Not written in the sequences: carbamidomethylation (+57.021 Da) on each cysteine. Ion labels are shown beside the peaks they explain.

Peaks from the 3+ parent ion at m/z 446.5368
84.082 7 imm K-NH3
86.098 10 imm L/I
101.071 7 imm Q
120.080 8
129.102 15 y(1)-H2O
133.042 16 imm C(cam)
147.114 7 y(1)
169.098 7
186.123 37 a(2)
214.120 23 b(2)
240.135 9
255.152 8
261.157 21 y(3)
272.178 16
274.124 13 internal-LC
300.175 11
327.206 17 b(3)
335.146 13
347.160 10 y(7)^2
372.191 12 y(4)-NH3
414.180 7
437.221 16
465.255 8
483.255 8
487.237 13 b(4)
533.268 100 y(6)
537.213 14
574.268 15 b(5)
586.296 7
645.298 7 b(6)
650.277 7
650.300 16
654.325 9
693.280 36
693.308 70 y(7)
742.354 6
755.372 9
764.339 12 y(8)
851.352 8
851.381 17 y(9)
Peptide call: NVLCSACSGQGGK (confidence 99%)
Modified residues: only the fixed ones
Explained intensity: 66%
Cleavages seen: 8 of 12
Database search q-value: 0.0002
Taxon: Homo sapiens
Measured neutral mass: 1336.589 Da

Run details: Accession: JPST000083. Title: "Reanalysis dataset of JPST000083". Species of origin: Homo sapiens. Recorded for this sample: strain: 414C2 induced pluripotent stem cell line; material: cells. Digestion enzyme: trypsin. Spectra from TripleTOF 5600.